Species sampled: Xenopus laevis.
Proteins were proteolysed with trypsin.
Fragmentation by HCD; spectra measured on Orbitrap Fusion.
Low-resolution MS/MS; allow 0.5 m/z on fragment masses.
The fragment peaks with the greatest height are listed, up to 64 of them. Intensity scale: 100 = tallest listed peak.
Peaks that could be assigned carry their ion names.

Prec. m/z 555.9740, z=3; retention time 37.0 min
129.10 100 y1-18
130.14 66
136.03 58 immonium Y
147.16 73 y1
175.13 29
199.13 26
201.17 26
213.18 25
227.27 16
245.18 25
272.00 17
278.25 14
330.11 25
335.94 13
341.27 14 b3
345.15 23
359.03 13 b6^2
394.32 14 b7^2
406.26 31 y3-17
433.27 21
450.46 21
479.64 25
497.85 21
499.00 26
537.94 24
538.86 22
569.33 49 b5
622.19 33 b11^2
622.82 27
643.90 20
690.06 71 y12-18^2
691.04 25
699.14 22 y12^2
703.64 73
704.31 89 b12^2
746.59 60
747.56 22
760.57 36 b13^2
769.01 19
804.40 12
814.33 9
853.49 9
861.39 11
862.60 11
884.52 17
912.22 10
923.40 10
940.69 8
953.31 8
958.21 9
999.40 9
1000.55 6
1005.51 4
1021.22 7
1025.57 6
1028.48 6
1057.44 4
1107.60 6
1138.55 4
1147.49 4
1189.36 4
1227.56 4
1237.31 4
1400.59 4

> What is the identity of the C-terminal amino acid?
K, lysine.

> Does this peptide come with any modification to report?
Nope.

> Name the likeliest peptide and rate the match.
LRAIDFAERNGYIK 0.99

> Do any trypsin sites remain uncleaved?
Uncut after R2 and R9; total 2.